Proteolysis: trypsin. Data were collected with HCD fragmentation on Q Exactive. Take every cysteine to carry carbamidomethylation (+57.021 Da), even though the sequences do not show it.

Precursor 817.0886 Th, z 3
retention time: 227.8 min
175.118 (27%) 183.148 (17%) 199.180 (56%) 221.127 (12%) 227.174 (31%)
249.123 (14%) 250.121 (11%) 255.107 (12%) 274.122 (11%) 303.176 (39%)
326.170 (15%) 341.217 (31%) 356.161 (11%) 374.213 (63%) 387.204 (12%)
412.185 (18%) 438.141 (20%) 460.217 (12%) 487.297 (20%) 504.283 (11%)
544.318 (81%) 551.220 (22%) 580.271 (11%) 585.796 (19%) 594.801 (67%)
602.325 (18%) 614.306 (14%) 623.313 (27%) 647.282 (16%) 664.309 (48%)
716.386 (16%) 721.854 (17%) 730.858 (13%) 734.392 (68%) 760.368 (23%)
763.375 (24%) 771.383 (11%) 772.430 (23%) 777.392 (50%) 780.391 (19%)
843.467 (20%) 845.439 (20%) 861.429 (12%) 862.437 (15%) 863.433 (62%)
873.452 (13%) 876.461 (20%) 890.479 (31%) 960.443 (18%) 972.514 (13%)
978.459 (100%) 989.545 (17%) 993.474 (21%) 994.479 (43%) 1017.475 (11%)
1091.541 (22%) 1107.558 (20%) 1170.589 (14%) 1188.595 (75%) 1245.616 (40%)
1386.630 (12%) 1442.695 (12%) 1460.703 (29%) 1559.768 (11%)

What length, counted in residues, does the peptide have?
Length: 23 residues.

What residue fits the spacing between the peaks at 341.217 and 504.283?
Observed 163.066, residue mass 163.063, matched to tyrosine (Y).

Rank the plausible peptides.
LINYCLIVGGTGPLDEW(kyn)GIAGAR (0.90)

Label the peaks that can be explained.
175.12 -> y1; 303.18 -> y3; 374.21 -> y4; 487.30 -> y5; 544.32 -> y6; 734.39 -> y7; 863.43 -> y8; 978.46 -> y9; 1091.54 -> y10; 1188.60 -> y11; 594.80 -> y11 2+; 1245.62 -> y12; 623.31 -> y12 2+; 1460.70 -> y15; 730.86 -> y15 2+; 1559.77 -> y16; 780.39 -> y16 2+; 227.17 -> b2; 341.22 -> b3; 504.28 -> b4; 664.31 -> b5; 777.39 -> b6; 890.48 -> b7; 989.55 -> b8; 960.44 -> y9-H2O; 1170.59 -> y11-H2O; 585.80 -> y11-H2O 2+; 614.31 -> y12-H2O 2+; 1442.70 -> y15-H2O; 721.85 -> y15-H2O 2+; 771.38 -> y16-H2O 2+; 647.28 -> b5-NH3; 760.37 -> b6-NH3; 873.45 -> b7-NH3; 972.51 -> b8-NH3; 199.18 -> a2; 274.12 -> internal CL; 326.17 -> internal PLD; 387.20 -> internal CLI; 438.14 -> internal NYC

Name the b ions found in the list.
b2, b3, b4, b5, b6, b7 and b8.

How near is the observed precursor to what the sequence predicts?
Computed m/z 817.0897, giving -1.3 ppm error.